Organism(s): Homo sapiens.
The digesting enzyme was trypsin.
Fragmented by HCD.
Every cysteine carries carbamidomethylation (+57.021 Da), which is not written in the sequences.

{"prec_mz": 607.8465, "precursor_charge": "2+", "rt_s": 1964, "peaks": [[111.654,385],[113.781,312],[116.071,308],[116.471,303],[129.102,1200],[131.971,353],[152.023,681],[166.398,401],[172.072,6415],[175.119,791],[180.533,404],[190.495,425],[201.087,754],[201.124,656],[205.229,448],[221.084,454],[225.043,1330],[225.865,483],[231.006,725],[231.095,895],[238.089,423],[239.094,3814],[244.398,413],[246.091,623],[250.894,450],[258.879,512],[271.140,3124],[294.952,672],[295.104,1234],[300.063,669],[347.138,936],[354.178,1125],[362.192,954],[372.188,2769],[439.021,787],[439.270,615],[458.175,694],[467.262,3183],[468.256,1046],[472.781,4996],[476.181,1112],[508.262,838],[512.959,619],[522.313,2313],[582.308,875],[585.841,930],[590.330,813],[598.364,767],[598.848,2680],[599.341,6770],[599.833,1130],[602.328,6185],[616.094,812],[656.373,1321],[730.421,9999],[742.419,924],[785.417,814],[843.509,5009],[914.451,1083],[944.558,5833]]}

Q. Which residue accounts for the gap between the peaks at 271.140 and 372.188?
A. Delta = 101.048; match: threonine (T) (residue mass 101.048).

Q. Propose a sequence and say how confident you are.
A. GNVTLKELNAR - 99%

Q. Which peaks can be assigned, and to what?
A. b2 at 172.072, y1 at 175.119, int VT at 201.124, b3 at 271.140, b4-H2O at 354.178, b4 at 372.188, b5-H2O at 467.262, y8++ at 472.781, y9++ at 522.313, p-H2O++ at 598.848, p-NH3++ at 599.341, y5 at 602.328, y6 at 730.421, b7 at 742.419, y7 at 843.509, y8 at 944.558

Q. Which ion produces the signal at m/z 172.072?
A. What appears at m/z 172.072 is b2, namely the first 2 residues (GN), charge 1+.